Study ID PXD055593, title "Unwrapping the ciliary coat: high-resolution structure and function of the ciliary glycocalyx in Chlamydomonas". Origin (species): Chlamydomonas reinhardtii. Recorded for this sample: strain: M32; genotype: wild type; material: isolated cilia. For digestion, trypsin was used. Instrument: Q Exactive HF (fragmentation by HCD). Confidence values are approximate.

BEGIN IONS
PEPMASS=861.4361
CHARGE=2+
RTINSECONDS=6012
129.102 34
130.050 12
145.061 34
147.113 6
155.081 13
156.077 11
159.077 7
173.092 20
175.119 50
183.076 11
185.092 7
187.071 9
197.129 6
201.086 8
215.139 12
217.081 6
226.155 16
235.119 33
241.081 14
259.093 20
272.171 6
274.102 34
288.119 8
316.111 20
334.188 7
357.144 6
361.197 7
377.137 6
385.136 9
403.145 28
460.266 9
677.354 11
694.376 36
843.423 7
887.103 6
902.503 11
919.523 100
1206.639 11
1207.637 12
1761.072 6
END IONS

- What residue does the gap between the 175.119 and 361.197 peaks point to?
  Subtraction gives 186.078, which matches the residue mass of tryptophan (W) (186.079).

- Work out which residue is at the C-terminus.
  That is arginine (R).

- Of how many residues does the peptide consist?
  Residues: 15.

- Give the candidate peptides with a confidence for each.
  SGEEITADPKPHVWR [0.99]

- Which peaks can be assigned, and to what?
  175.119 [y1], 361.197 [y2], 460.266 [y3], 694.376 [y5], 919.523 [y7], 1206.639 [y10], 145.061 [b2], 274.102 [b3], 403.145 [b4], 677.354 [y5-NH3], 902.503 [y7-NH3], 385.136 [b4-H2O], 155.081 [internal-TA-H2O], 159.077 [internal-GE-CO], 173.092 [internal-TA], 187.071 [internal-GE], 197.129 [internal-IT-H2O], 215.139 [internal-IT], 226.155 [internal-PK], 235.119 [internal-PH], 241.081 [internal-EE-H2O], 259.093 [internal-EE], 288.119 [internal-TAD], 316.111 [internal-GEE], 334.188 [internal-PHV], 1207.637 [y10 M+1]